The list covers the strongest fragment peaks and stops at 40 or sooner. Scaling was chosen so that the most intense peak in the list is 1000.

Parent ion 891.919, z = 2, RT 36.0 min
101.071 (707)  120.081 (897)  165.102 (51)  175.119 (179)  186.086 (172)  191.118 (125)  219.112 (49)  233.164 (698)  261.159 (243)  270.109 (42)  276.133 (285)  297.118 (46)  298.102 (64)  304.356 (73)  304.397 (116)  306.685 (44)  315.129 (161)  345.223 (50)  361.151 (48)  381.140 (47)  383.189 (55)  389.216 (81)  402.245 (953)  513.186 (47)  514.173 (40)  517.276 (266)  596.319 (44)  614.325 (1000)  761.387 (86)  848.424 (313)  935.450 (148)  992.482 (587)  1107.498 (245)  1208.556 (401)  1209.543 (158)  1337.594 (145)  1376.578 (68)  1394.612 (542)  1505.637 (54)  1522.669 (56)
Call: LFQGETDGSSFPN[+0.9840]GGLR
Posterior probability: 99%
Calculated mass: 1781.8220 Da
Share of listed intensity explained: 89%
Bonds covered: 14 of 16
Order taken from the database: L1-F2, G15-L16
Labelled peaks: imm(Q) (101.071), imm(F) (120.081), y(1) (175.119), internal-QG (186.086), a(2) (233.164), b(2) (261.159), internal-PN[+0.9840]G (270.109), internal-FQ (276.133), internal-QGE-H2O (297.118), internal-QGE (315.129), y(3) (345.223), b(3) (389.216), y(4) (402.245), y(5) (517.276), y(6) (614.325), y(7) (761.387), y(8) (848.424), y(9) (935.450), y(10) (992.482), y(11) (1107.498), y(12) (1208.556), y(13) (1337.594), y(14) (1394.612), y(15)-NH3 (1505.637), y(15) (1522.669)

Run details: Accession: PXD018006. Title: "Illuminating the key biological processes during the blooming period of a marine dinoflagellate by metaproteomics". Sampled organism(s): Prorocentrum donghaiense. Metaproteomic comparison of field-collected cells of the bloom-forming marine dinoflagellate Prorocentrum donghaiense at non-bloom, mid-bloom and late-bloom stages, asking how high biomass growth is sustained under low CO2 and inorganic nutrients. The deposited runs appear to be high-pH fractions of peptide samples. Experimental condition: material: cells (field phytoplankton); setting: coastal sea, dinoflagellate bloom area; extract: tryptic peptides, high-pH reversed-phase fraction. Proteolytic enzyme: trypsin. MS/MS on Q Exactive HF, fragmentation by HCD.